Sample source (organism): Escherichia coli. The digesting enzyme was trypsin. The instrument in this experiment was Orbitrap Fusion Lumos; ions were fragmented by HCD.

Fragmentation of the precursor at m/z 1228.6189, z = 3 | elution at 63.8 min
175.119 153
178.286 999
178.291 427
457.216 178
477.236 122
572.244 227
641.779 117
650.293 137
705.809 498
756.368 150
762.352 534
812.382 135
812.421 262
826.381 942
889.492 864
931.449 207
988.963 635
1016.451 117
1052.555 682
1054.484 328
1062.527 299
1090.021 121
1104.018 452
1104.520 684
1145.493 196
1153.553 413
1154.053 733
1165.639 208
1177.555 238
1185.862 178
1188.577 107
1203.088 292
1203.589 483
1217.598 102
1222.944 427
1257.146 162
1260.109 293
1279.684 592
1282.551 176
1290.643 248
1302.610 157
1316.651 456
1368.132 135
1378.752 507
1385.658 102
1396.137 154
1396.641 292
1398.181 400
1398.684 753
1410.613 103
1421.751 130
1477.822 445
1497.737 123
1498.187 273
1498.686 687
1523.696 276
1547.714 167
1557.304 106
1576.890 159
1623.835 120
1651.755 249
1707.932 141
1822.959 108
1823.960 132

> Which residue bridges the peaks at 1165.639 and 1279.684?
Peak-to-peak difference 114.045; matches asparagine (N), residue mass 114.043.

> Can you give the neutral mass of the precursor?
Applying (m/z − 1.00728) × 3 yields 3682.835 Da.

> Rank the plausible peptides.
RGQDDAIMEEHQIQPIDMVVVNLYPFAQTVAR, very strong, 99%

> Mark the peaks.
b_14²⁺	826.38
y_8	889.49
b_24²⁺ isotope	1398.68
b_20²⁺ isotope	1154.05
b_19²⁺ isotope	1104.52
y_9	1052.56
b_17²⁺	988.96
y_11	1279.68
b_13²⁺	762.35
y_12	1378.75
b_12²⁺	705.81
b_21²⁺ isotope	1203.59
b_23²⁺	1316.65
b_19²⁺	1104.02
y_13	1477.82
precursor-NH3³⁺	1222.94
b_20²⁺	1153.55
b_24²⁺	1398.18
b_18²⁺	1054.48
b_22²⁺	1260.11
b_21²⁺	1203.09
b_13	1523.70
b_14	1651.76
b_5	572.24
y_10	1165.64
b_16²⁺	931.45
b_10	1145.49
b_4	457.22
b_11	1282.55
y_14	1576.89
y_1	175.12
b_7	756.37
y_15	1707.93
y_16 isotope	1823.96
b_11²⁺	641.78
b_9	1016.45
y_16	1822.96
b_12	1410.61